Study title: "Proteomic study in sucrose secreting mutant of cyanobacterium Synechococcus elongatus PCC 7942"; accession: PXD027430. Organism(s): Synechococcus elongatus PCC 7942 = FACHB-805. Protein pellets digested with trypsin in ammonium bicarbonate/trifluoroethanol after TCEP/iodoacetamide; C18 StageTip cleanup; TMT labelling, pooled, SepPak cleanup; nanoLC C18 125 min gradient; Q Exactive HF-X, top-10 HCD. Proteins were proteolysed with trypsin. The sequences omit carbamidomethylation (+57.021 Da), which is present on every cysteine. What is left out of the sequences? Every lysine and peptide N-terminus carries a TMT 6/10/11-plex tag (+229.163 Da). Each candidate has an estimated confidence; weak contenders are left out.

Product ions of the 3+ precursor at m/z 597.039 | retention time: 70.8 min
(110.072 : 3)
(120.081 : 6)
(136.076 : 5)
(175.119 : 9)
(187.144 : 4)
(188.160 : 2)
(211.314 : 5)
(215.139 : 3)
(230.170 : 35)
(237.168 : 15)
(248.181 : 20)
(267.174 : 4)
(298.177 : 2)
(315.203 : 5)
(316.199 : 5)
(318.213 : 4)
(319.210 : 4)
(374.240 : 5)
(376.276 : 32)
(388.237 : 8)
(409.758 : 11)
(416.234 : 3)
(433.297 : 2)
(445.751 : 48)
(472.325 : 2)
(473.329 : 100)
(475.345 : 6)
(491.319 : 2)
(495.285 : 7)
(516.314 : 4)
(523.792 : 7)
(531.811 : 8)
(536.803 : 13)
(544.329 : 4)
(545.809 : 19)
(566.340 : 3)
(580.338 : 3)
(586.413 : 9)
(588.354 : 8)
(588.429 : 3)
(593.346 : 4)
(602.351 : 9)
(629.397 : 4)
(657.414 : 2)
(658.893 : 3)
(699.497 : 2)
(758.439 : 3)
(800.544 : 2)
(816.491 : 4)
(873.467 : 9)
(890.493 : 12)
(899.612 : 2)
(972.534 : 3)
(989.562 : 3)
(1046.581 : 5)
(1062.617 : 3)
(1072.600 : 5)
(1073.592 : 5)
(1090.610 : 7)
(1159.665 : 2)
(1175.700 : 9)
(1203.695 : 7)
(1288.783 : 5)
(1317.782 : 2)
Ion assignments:
y1 376.276
y2 473.329
y2²⁺ 237.168
y3 586.413
y4 699.497
y5 800.544
y6 899.612
b2²⁺ 267.174
b4²⁺ 388.237
b5 890.493
b5²⁺ 445.751
b6 989.562
b6²⁺ 495.285
b7 1090.610
b7²⁺ 545.809
b8 1203.695
b8²⁺ 602.351
b9²⁺ 658.893
b2-NH3 516.314
b3-NH3 629.397
b3-NH3²⁺ 315.203
b4-NH3 758.439
b5-NH3 873.467
b6-NH3 972.534
b7-H2O 1072.600
b7-NH3 1073.592
b7-H2O²⁺ 536.803
b8-H2O²⁺ 593.346
a7 1062.617
a8 1175.700
internal TL-CO 187.144
internal TL 215.139
F immonium 120.081
cleaved tag 230.170
Ranked matches: {"FRLEDVTLLPK": "99%"}
Modified residues: only the fixed ones
Theoretical neutral mass: 1788.0915 Da
Matched intensity: 73%
From protein: Ferrochelatase (hemH, Q31S00)
Protein's organism: Synechococcus elongatus
Neutral mass: 1788.095 Da
Order not fixed by the main ion series: F1-R2, L3-E4